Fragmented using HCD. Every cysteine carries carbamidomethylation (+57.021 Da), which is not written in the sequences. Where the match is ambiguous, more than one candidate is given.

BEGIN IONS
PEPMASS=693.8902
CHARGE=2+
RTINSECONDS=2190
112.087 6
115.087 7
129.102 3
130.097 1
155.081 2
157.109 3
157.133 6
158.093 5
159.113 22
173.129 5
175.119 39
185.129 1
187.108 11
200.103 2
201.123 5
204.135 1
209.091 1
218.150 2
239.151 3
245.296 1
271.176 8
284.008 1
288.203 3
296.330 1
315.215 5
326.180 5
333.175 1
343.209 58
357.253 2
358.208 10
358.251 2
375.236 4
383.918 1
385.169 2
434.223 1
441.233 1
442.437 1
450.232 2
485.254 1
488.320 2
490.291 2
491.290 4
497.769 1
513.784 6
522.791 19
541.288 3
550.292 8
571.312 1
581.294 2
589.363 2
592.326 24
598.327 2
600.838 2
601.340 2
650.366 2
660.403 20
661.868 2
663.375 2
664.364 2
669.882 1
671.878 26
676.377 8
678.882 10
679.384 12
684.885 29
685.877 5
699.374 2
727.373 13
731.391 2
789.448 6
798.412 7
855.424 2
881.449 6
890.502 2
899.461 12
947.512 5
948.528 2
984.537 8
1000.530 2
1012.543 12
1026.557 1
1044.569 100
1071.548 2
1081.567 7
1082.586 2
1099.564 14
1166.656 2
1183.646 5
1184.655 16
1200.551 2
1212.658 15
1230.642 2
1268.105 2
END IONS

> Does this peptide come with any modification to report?
The answer is no.

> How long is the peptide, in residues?
It contains 13 residues.

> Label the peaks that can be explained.
175.119 = y1 +R, 288.203 = y2 +I, 375.236 = y3 +S, 488.320 = y4 +I, 589.363 = y5 +T, 660.403 = y6 +A, 789.448 = y7 +E, 890.502 = y8 +T, 947.512 = y9 +G, 1044.569 = y10 +P, 522.791 = y10^2+, 600.838 = y11^2+ +R, 187.108 = b2 +SV, 343.209 = b3 +R, 598.327 = b6 +PGT, 727.373 = b7 +E, 798.412 = b8 +A, 899.461 = b9 +T, 450.232 = b9^2+, 1012.543 = b10 +I, 550.292 = b11^2+ +S, 1212.658 = b12 +I, 157.109 = y1-H2O, 158.093 = y1-NH3, 271.176 = y2-NH3, 358.208 = y3-NH3, 1026.557 = y10-H2O, 513.784 = y10-H2O^2+, 1183.646 = y11-NH3, 592.326 = y11-NH3^2+, 326.180 = b3-NH3, 881.449 = b9-H2O, 441.233 = b9-H2O^2+, 497.769 = b10-H2O^2+, 1081.567 = b11-H2O, 541.288 = b11-H2O^2+, 159.113 = a2, 315.215 = a3, 699.374 = a7, 684.885 = prec-H2O^2+, 155.081 = int(PG), 173.129 = int(IS-CO), 201.123 = int(IS), 385.169 = int(PGTE), 112.087 = imm R-NH3

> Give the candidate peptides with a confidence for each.
SVRPGTEATISIR
Estimated confidence: 99%

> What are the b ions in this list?
b2, b3, b6, b7, b8, b9, b10, b11 and b12.